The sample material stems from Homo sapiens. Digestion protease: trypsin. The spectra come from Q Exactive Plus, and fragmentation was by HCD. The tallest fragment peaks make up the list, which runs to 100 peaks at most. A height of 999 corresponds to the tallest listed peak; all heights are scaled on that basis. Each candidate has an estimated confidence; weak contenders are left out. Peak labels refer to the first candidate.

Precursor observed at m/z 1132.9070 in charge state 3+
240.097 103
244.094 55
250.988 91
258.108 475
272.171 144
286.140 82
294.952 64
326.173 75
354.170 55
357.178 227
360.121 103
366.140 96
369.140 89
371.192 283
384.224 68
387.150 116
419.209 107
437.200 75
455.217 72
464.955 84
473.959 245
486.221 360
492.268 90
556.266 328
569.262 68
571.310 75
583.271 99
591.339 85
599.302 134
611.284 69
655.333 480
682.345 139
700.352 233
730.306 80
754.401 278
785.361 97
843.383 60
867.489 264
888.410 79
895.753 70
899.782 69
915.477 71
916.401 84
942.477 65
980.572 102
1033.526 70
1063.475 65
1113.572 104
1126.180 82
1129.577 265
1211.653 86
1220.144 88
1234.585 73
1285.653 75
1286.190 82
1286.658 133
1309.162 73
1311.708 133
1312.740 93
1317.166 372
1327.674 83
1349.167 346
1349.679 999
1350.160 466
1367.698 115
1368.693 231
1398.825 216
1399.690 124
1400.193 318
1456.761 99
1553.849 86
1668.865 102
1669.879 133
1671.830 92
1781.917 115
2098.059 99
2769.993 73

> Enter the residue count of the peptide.
Number of residues: 28.

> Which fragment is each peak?
272.171 → y2 +PR
419.209 → y3 +M(+15.99)
556.266 → y4 +H
655.333 → y5 +V
754.401 → y6 +V
867.489 → y7 +L
980.572 → y8 +L
1311.708 → y11 +TET
1553.849 → y13 +EL
1668.865 → y14 +D
1349.167 → y22++
1399.690 → y23++ +T
357.178 → b3 +VEQ
486.221 → b4 +E
599.302 → b5 +L
700.352 → b6 +T
492.268 → y4-CH4SO
591.339 → y5-CH4SO
1317.166 → y22-CH4SO++
1367.698 → y23-CH4SO++
682.345 → b6-H2O
571.310 → a5
360.121 → internal-PDM(+15.99)
369.140 → internal-EQE-H2O
371.192 → internal-QEL
387.150 → internal-EQE
730.306 → internal-PDM(+15.99)LQE
1349.679 → y22++ iso1
1400.193 → y23++ iso1
1669.879 → y14 iso1

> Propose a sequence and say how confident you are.
VEQELTPDM(+15.99)LQEWLDELTETLLVVHM(+15.99)PR
Probability correct: 99%